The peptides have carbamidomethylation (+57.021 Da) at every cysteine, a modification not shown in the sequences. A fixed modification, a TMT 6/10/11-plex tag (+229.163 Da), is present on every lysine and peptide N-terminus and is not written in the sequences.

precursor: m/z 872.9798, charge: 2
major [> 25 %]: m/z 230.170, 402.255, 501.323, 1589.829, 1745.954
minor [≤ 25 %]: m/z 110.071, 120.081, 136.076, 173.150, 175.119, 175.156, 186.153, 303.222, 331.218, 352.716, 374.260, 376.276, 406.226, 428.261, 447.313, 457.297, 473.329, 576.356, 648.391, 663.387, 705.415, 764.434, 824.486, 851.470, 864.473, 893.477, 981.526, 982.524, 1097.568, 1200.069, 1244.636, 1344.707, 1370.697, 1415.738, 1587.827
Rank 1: TAVFGFETSEAK (prob. 0.99)
Modified residues: only the fixed ones; Molecular formula: C74[13C]8H127N15[15N]2O24; Calculated monoisotopic mass: 1743.9449 Da; Error: +0.1 ppm; Intensity explained: 58%; Bond coverage: 11 of 11; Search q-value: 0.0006; Source protein: Major vault protein (MVP, Q14764); Position in protein: 601-612; Species: Homo sapiens; Precursor neutral mass: 1743.945 Da; Residues whose order the peaks leave open: none
Labelled peaks:
120.081,imm. F
230.170,intact tag
303.222,a1
331.218,b1
374.260,a2
376.276,y1
402.255,b2
447.313,y2
473.329,a3
501.323,b3
576.356,y3
648.391,b4
663.387,y4
705.415,b5
764.434,y5
864.473,parent-NH3^2
893.477,y6
981.526,b7
1097.568,y8
1244.636,y9

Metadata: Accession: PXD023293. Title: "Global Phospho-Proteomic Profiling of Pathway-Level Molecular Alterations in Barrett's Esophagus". The origin of the sample is Homo sapiens. Experimental condition: material: esophageal biopsy; multiplexed: Barrett's esophagus, paired adjacent normal and non-Barrett's control biopsies. Proteolytic enzyme: trypsin. Instrument = Q Exactive HF-X. Fragment m/z values are singly charged equivalents where a charge could be assigned, and as recorded otherwise.